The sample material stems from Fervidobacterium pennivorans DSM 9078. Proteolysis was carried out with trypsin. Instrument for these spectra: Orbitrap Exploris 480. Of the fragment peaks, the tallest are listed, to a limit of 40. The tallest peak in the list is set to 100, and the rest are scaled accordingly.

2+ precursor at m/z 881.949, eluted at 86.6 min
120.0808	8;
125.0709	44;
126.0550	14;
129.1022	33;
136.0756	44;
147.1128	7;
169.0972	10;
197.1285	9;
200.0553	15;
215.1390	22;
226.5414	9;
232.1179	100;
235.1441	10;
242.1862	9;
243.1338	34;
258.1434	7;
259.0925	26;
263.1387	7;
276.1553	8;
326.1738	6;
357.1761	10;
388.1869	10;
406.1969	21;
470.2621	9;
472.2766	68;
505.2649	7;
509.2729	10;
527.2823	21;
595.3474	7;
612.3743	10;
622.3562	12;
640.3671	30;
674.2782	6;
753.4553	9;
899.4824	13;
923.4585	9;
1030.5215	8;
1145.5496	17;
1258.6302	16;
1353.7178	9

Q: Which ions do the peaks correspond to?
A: 147.1128 [y1] | 276.1553 [y2] | 472.2766 [y4] | 899.4824 [y8] | 1030.5215 [y9] | 1145.5496 [y10] | 1258.6302 [y11] | 243.1338 [b2] | 406.1969 [b3] | 505.2649 [b4] | 129.1022 [y1-H2O] | 258.1434 [y2-H2O] | 388.1869 [b3-H2O] | 215.1390 [a2] | 136.0756 [Imm-Y]

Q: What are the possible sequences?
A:
1. ELYVLDMGEQIPVEK, probability 0.99